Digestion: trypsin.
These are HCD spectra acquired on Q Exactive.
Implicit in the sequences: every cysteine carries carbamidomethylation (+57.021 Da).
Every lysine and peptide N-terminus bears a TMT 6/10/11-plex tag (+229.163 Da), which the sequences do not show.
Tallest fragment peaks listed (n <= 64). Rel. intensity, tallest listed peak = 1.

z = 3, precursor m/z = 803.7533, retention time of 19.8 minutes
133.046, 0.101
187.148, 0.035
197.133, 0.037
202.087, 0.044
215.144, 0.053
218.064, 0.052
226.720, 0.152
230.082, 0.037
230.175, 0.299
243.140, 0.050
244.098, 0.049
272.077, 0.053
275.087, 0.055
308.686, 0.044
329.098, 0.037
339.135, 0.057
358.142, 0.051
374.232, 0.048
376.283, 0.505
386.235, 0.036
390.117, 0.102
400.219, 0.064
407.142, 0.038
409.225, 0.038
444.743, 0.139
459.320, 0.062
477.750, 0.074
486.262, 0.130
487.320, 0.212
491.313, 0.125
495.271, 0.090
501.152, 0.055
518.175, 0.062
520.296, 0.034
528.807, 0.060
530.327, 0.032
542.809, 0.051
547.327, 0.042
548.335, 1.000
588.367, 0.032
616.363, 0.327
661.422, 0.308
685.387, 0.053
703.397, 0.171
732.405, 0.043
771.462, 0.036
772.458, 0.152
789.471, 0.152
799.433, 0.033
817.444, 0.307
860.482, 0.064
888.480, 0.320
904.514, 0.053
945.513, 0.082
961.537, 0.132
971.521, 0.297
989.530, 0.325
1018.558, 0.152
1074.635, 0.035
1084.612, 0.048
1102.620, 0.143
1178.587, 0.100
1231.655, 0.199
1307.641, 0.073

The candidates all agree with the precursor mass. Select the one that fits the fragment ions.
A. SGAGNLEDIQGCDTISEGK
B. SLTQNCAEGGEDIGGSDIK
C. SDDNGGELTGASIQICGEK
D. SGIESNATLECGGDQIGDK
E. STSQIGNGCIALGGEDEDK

The peptide is SGIESNATLECGGDQIGDK (D).

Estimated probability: 99%
Identified fragments:
* 133.046 = imm(C(cam))
* 187.148 = internal TL-CO
* 197.133 = internal TL-H2O
* 202.087 = internal SN
* 215.144 = internal TL
* 218.064 = internal CG
* 230.082 = internal GGD
* 230.175 = intact tag
* 243.140 = internal IE
* 244.098 = internal DQ
* 275.087 = internal CGG
* 358.142 = internal GGDQ
* 374.232 = b(2)
* 376.283 = y(1)
* 390.117 = internal CGGD
* 459.320 = a(3)
* 487.320 = b(3)
* 491.313 = y(2)
* 530.327 = y(3)-H2O
* 548.335 = y(3)
* 588.367 = a(4)
* 616.363 = b(4)
* 661.422 = y(4)
* 685.387 = b(5)-H2O
* 703.397 = b(5)
* 772.458 = y(5)-NH3
* 799.433 = b(6)-H2O
* 817.444 = b(6)
* 860.482 = a(7)
* 888.480 = b(7)
* 904.514 = y(6)
* 961.537 = y(7)
* 971.521 = b(8)-H2O
* 989.530 = b(8)
* 1018.558 = y(8)
* 1074.635 = a(9)
* 1084.612 = b(9)-H2O
* 1102.620 = b(9)
* 1178.587 = y(9)
* 1231.655 = b(10)
* 1307.641 = y(10)